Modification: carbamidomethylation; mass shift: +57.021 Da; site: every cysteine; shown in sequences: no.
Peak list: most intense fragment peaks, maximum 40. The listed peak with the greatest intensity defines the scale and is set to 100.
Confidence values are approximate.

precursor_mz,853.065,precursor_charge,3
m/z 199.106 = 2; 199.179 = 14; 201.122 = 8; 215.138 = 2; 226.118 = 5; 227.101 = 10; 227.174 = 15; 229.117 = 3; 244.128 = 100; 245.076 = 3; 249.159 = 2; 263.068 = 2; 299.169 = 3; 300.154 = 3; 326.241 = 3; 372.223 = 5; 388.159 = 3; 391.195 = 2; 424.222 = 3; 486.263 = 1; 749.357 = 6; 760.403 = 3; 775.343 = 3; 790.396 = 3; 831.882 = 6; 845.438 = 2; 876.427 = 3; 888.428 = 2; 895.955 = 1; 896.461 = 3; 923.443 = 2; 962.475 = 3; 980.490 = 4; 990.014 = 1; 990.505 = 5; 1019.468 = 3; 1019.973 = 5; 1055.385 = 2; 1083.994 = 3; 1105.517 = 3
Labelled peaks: y7 = 760.403; y15^2 = 845.438; y16^2 +T = 895.955; y18^2 +ST = 990.014; b18^2 = 1019.973; y16^2 13C = 896.461
Rank 1: TTM(ox)DNSTTTQYSSLLHQLAAMAR
Conf.: 0.60
Next best: none
Measured neutral mass: 2556.173 Da

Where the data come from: Sample origin: Trichoplax sp. H2. Conditions of this sample: material: whole animals. Enzyme: trypsin. MS/MS on Q Exactive, fragmentation by HCD.